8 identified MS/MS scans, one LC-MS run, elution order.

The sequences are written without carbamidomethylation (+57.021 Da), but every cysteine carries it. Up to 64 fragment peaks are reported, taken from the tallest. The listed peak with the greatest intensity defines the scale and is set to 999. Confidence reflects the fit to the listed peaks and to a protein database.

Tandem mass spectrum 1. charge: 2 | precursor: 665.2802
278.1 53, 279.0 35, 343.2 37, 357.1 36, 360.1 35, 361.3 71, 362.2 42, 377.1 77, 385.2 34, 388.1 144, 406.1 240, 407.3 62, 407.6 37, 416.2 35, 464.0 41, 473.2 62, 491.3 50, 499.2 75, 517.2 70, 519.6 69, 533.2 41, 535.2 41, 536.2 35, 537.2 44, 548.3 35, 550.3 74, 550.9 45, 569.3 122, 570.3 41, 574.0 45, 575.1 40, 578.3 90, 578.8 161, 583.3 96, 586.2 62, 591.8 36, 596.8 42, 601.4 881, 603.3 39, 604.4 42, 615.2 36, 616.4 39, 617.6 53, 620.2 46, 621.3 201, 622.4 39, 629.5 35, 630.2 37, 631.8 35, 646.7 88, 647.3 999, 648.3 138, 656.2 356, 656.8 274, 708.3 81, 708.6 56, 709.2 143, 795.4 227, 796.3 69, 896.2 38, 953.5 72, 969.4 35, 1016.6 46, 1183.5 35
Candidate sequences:
#1 SSSDGTSSSQQMK (secure, 99%)
Fragment ions: [(278.1, "y2"), (377.1, "b4"), (388.1, "y3-H2O"), (406.1, "y3 or a5"), (416.2, "b5-H2O"), (535.2, "b6"), (569.3, "y11-H2O^2"), (578.3, "y11^2"), (603.3, "y5-H2O"), (621.3, "y5"), (656.2, "p-H2O^2"), (708.3, "y6"), (709.2, "b8"), (795.4, "y7"), (796.3, "b9"), (953.5, "y9"), (1183.5, "b12")]

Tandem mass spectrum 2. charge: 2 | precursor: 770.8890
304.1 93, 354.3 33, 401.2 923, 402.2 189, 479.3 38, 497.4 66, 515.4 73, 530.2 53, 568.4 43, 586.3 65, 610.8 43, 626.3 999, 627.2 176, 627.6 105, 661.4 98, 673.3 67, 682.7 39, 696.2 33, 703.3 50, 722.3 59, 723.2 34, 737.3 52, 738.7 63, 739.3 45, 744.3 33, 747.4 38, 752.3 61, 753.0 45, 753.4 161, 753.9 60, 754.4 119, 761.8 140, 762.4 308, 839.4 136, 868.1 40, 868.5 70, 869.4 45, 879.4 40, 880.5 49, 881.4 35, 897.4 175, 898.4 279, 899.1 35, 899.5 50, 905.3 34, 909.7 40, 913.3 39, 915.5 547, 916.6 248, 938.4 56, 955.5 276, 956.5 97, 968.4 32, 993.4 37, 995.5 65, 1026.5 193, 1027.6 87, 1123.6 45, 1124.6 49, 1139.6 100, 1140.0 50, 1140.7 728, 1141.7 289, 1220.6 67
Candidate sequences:
#1 GGSSLLASNQPKPPGM (secure, 99%)
Fragment ions: [(304.1, "y3"), (401.2, "y4"), (402.2, "b5"), (497.4, "b6-H2O"), (515.4, "b6"), (568.4, "b7-H2O"), (586.3, "b7"), (626.3, "y6"), (627.2, "y6 M+1"), (661.4, "y13-H2O^2"), (673.3, "b8"), (737.3, "y7-NH3"), (754.4, "y7"), (761.8, "p-H2O^2"), (868.5, "y8"), (869.4, "y8 M+1"), (897.4, "b10-H2O"), (898.4, "b10-NH3"), (915.5, "b10"), (916.6, "b10 M+1"), (938.4, "y9-NH3"), (955.5, "y9"), (956.5, "y9 M+1"), (995.5, "b11-NH3"), (1026.5, "y10"), (1027.6, "y10 M+1"), (1123.6, "b12-NH3"), (1139.6, "y11"), (1140.7, "b12"), (1141.7, "b12 M+1"), (1220.6, "b13-NH3")]

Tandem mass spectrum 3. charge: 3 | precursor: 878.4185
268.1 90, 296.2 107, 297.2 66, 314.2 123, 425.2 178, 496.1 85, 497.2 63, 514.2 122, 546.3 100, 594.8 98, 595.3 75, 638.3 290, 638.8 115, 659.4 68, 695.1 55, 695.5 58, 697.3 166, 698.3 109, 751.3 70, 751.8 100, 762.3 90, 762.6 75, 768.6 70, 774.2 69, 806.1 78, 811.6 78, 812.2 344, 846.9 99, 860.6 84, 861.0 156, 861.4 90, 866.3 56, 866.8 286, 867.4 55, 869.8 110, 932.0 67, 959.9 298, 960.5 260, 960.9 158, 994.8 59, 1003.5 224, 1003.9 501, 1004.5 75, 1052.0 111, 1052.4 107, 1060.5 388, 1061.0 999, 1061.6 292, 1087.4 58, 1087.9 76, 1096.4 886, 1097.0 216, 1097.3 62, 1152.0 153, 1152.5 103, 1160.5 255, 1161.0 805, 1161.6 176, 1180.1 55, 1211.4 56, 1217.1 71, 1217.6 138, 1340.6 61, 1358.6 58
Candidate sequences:
#1 EAIEANSGTCVLLSPTTNRPMDEK (secure, 99%)
Fragment ions: [(296.2, "b3-H2O"), (314.2, "b3"), (425.2, "b4-H2O"), (496.1, "b5-H2O or y8^2"), (514.2, "b5"), (546.3, "y9^2"), (594.8, "y10^2"), (638.3, "y11^2"), (695.1, "y12^2"), (697.3, "b7-H2O"), (751.8, "y13^2"), (774.2, "y21^3"), (812.2, "y22^3"), (959.9, "y17^2"), (1003.9, "y18^2"), (1061.0, "y19^2"), (1096.4, "y20^2"), (1161.0, "y21^2"), (1217.1, "y22^2"), (1340.6, "b13-H2O"), (1358.6, "b13")]

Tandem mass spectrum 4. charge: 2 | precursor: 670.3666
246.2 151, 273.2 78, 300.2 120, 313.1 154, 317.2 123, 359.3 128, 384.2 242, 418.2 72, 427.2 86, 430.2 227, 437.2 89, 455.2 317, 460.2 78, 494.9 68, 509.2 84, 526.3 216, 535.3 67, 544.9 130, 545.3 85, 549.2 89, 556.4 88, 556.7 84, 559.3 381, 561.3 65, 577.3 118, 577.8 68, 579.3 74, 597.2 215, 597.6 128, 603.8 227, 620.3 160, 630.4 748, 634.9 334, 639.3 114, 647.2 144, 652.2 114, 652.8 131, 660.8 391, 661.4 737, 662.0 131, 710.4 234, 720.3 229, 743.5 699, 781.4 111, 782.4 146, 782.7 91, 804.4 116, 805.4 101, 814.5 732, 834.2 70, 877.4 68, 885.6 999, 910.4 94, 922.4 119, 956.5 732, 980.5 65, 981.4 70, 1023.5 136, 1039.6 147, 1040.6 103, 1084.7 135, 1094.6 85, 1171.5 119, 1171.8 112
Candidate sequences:
#1 APSQAAALAELAAR (secure, 99%)
Fragment ions: [(246.2, "y2"), (300.2, "y3-NH3"), (317.2, "y3"), (384.2, "b4"), (427.2, "a5"), (430.2, "y4"), (437.2, "b5-H2O"), (455.2, "b5"), (509.2, "b6-NH3"), (526.3, "b6"), (559.3, "y5"), (579.3, "b7-H2O"), (597.2, "b7"), (630.4, "y6"), (634.9, "y13^2"), (661.4, "p-H2O^2"), (710.4, "b8"), (743.5, "y7"), (781.4, "b9"), (814.5, "y8"), (885.6, "y9"), (910.4, "b10"), (956.5, "y10"), (1023.5, "b11"), (1084.7, "y11"), (1094.6, "b12"), (1171.8, "y12")]

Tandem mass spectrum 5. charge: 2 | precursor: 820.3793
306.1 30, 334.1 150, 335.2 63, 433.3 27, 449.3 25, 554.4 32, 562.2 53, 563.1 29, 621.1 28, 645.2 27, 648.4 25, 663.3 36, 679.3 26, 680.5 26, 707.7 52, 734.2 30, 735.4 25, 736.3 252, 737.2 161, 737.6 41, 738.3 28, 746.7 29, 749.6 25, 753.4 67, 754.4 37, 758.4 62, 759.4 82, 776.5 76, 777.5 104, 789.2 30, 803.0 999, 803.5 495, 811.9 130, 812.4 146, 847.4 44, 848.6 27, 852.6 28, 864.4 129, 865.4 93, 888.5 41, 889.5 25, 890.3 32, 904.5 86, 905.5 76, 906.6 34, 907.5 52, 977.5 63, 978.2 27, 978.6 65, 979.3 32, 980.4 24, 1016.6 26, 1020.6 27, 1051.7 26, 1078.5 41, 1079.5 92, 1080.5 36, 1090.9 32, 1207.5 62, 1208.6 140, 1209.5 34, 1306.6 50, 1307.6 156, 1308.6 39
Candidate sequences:
#1 FWVETLQGDDSGASK (secure, 99%)
Fragment ions: [(306.1, "a2"), (334.1, "b2"), (433.3, "b3"), (449.3, "y5"), (562.2, "b4"), (663.3, "b5"), (679.3, "y7"), (736.3, "y8"), (758.4, "b6-H2O"), (759.4, "b6-NH3"), (776.5, "b6"), (847.4, "y9-NH3"), (848.6, "y9-NH3 M+1"), (864.4, "y9"), (904.5, "b7"), (977.5, "y10"), (1078.5, "y11"), (1207.5, "y12"), (1306.6, "y13"), (1307.6, "a12")]

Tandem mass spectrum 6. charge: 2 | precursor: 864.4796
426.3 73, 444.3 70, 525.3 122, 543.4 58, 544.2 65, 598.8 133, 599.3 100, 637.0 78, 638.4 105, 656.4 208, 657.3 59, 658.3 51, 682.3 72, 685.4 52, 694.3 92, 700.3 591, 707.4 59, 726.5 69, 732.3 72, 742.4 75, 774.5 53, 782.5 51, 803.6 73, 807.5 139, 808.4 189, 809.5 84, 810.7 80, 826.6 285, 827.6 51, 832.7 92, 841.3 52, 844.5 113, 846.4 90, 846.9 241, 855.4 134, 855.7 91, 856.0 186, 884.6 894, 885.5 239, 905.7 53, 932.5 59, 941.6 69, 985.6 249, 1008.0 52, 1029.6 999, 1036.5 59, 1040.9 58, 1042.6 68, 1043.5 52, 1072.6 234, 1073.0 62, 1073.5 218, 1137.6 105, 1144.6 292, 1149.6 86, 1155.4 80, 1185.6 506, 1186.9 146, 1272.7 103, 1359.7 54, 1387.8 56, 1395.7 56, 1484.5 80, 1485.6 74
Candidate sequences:
#1 VGSVTVISTPPLEMAVK (probable, 90%)
Fragment ions: [(426.3, "b5-H2O"), (444.3, "b5"), (525.3, "b6-H2O"), (543.4, "b6"), (638.4, "b7-H2O"), (656.4, "b7"), (657.3, "b7 M+1"), (844.5, "b9"), (855.4, "p-H2O^2"), (884.6, "y8"), (885.5, "y8 M+1"), (941.6, "b10"), (985.6, "y9"), (1072.6, "y10"), (1185.6, "y11")]

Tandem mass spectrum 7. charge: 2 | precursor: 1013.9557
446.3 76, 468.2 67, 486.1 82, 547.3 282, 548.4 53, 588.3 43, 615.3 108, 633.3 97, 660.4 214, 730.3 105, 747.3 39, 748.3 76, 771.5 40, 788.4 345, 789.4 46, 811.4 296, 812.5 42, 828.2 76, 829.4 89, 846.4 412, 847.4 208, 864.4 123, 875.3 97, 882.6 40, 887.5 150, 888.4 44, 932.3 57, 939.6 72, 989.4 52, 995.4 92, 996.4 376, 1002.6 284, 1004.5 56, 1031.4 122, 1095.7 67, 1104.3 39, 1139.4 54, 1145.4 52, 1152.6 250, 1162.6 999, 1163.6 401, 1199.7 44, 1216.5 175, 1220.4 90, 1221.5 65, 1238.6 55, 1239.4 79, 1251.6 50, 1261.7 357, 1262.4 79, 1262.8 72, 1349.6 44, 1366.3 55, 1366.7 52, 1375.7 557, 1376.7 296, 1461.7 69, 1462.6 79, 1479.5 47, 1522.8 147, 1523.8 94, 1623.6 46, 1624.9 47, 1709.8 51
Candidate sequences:
#1 GAEEMEEVGVGGAPASFSFR (probable, 90%)
Fragment ions: [(748.3, "a7"), (811.4, "y7"), (812.5, "y7 M+1"), (864.4, "y8-H2O"), (875.3, "b8"), (882.6, "y8"), (932.3, "b9"), (939.6, "y9"), (996.4, "y10"), (1031.4, "b10"), (1095.7, "y11"), (1145.4, "b12"), (1152.6, "y12"), (1216.5, "b13"), (1251.6, "y13"), (1366.7, "b15-H2O"), (1623.6, "y16-NH3")]

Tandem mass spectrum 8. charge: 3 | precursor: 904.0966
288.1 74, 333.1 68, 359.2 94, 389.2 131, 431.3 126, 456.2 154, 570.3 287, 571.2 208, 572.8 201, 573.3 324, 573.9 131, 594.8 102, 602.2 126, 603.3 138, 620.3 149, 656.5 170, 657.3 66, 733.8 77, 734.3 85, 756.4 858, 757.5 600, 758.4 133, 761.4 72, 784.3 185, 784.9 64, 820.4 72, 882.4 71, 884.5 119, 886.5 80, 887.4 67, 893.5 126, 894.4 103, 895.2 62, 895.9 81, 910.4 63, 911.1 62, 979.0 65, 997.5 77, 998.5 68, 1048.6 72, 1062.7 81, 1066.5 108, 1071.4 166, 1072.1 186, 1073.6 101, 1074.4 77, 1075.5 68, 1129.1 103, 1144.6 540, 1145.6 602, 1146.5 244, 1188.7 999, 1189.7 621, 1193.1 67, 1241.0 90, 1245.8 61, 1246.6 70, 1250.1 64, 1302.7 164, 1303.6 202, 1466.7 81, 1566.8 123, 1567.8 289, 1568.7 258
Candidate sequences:
#1 NVLENPGWYTQYTPYQPEVAQGR (probable, 90%)
Fragment ions: [(431.3, "y4"), (456.2, "b4"), (570.3, "b5"), (572.8, "y10^2"), (733.8, "b12^2"), (756.4, "y7"), (784.3, "b13^2"), (882.4, "a8"), (884.5, "y8"), (893.5, "b8-NH3"), (910.4, "b8"), (1071.4, "y18^2"), (1073.6, "b9"), (1074.4, "b9 M+1"), (1144.6, "y10"), (1245.8, "y11"), (1302.7, "b11"), (1566.8, "b13")]

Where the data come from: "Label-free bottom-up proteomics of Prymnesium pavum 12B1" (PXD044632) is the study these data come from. In terms of species, the sample is from Prymnesium parvum. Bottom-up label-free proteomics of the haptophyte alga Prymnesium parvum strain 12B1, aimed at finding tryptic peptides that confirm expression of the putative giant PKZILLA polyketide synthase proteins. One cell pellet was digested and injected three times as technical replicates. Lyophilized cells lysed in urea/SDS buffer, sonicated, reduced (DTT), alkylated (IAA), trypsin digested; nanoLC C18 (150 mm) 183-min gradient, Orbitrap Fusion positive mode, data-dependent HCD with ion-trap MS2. Experimental condition: strain: 12B1; material: lyophilized cell pellet; extract: tryptic peptides (urea/SDS lysate). Protein digestion was performed with trypsin. The fragmentation method was CID, and the measurements were made on Orbitrap Fusion. The fragment scans are low resolution (about ±0.5 m/z).